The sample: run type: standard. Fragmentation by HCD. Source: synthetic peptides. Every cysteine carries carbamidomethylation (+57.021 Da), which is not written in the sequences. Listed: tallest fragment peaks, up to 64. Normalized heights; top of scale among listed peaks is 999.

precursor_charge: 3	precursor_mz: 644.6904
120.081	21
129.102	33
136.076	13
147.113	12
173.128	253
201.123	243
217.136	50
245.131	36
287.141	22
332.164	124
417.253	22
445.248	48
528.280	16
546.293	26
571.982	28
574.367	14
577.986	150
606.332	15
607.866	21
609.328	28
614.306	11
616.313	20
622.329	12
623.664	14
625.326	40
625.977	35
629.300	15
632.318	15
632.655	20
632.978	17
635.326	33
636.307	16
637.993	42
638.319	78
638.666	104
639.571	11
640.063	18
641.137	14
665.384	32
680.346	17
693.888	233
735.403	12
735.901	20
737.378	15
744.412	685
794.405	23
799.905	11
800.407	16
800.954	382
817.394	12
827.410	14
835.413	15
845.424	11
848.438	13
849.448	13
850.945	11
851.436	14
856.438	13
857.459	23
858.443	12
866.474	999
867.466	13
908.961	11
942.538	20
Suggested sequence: TVMITGDNLQTAITVARK
Conf.: probable
Could also be: -
Molecular formula: C82H146N24O27S; Theoretical neutral mass: 1931.0510 Da; Error: -0.8 ppm; Intensity explained: 79%; Measured neutral mass: 1931.049 Da; Residues the ladder does not order: T1-V2, N8-I13, T14-R17
Labelled peaks:
147.113: y1
574.367: y5
607.866: y11^2
665.384: y12^2
693.888: y13^2
744.412: y14^2
800.954: y15^2
866.474: y16^2
577.986: y16^3
201.123: b2
332.164: b3
445.248: b4
546.293: b5
129.102: y1-18
735.403: y14-18^2
735.901: y14-17^2
528.280: b5-18
173.128: a2
417.253: a4
217.136: internal MI-28
245.131: internal MI